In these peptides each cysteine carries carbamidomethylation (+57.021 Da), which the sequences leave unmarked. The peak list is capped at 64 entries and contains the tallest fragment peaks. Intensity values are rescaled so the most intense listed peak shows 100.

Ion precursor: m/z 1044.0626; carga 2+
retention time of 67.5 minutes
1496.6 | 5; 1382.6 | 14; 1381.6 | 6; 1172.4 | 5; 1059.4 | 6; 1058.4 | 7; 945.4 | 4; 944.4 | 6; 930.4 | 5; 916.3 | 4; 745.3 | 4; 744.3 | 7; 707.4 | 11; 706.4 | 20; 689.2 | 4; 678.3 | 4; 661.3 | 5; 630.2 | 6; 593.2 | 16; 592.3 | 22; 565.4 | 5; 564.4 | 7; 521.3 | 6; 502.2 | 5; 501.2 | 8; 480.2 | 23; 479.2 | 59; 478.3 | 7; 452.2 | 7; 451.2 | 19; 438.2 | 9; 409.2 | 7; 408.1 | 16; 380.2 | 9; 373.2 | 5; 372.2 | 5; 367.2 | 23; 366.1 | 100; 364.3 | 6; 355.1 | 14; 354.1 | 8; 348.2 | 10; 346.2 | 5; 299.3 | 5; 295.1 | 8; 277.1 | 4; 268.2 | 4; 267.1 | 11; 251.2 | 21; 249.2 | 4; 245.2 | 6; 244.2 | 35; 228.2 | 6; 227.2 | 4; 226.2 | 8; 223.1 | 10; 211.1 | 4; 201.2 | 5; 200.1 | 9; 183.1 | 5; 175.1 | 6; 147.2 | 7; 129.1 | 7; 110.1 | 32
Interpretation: VEHLINPILNSLNEEQPK - 99%
Modified residues: none
Chemical formula: C92H151N25O30
Monoisotopic mass: 2086.1059 Da
Error: +2.3 ppm
Bond coverage: 12 of 17
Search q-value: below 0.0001
Order not fixed by the main ion series: V1-H3, P7-L9, S11-L12
Labelled peaks:
1496.6 | 5 (unassigned); 1382.6 | 14 (unassigned); 1381.6 | 6 (y12); 1172.4 | 5 (unassigned); 1059.4 | 6 (unassigned); 1058.4 | 7 (y9); 945.4 | 4 (y8 M+1); 944.4 | 6 (y8); 930.4 | 5 (unassigned); 916.3 | 4 (unassigned); 745.3 | 4 (y6 M+1); 744.3 | 7 (y6); 707.4 | 11 (b6 M+1); 706.4 | 20 (b6); 689.2 | 4 (b6-NH3); 678.3 | 4 (a6); 661.3 | 5 (unassigned); 630.2 | 6 (y5); 593.2 | 16 (unassigned); 592.3 | 22 (b5); 565.4 | 5 (unassigned); 564.4 | 7 (a5); 521.3 | 6 (unassigned); 502.2 | 5 (unassigned); 501.2 | 8 (y4); 480.2 | 23 (b4 M+1); 479.2 | 59 (b4); 478.3 | 7 (unassigned); 452.2 | 7 (unassigned); 451.2 | 19 (a4); 438.2 | 9 (unassigned); 409.2 | 7 (unassigned); 408.1 | 16 (unassigned); 380.2 | 9 (unassigned); 373.2 | 5 (unassigned); 372.2 | 5 (y3); 367.2 | 23 (b3 M+1); 366.1 | 100 (b3); 364.3 | 6 (unassigned); 355.1 | 14 (y3-NH3); 354.1 | 8 (y3-H2O); 348.2 | 10 (b3-H2O); 346.2 | 5 (unassigned); 299.3 | 5 (unassigned); 295.1 | 8 (unassigned); 277.1 | 4 (unassigned); 268.2 | 4 (unassigned); 267.1 | 11 (unassigned); 251.2 | 21 (unassigned); 249.2 | 4 (unassigned); 245.2 | 6 (unassigned); 244.2 | 35 (y2); 228.2 | 6 (unassigned); 227.2 | 4 (unassigned); 226.2 | 8 (y2-H2O); 223.1 | 10 (unassigned); 211.1 | 4 (b2-H2O); 201.2 | 5 (unassigned); 200.1 | 9 (unassigned); 183.1 | 5 (unassigned); 175.1 | 6 (unassigned); 147.2 | 7 (y1); 129.1 | 7 (y1-H2O); 110.1 | 32 (immonium H)

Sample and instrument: In terms of species, the sample is from Salmonella phage SPN3US. Digestion of the proteins employed trypsin. What were the spectra measured on? Orbitrap Fusion Lumos. MS2 resolution: low (0.5 m/z tolerance).